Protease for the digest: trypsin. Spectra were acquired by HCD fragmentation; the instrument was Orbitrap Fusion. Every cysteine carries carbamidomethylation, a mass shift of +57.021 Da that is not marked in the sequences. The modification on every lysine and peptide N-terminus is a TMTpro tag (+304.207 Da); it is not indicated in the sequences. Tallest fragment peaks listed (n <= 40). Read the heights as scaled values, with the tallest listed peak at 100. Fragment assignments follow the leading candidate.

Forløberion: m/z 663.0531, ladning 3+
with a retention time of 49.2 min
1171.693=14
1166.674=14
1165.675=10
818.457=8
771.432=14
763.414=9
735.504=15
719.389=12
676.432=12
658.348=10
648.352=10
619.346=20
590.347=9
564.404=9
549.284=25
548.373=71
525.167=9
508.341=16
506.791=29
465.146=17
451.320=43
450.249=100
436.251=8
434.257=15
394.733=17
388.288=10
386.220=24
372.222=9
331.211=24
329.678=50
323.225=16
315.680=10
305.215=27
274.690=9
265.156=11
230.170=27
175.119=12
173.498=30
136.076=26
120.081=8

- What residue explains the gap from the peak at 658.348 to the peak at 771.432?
  The residue matching the gap of 113.084 is leucine or isoleucine (L/I), residue mass 113.084.

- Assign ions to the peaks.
  451.32: y1; 548.37: y2; 274.69: y2(2+); 676.43: y4; 265.16: b2(2+); 658.35: b3; 329.68: b3(2+); 771.43: b4; 386.22: b4(2+); 450.25: b5(2+); 506.79: b6(2+); 305.22: tag ion

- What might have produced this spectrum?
  SHEIQLVAEGAPK 99%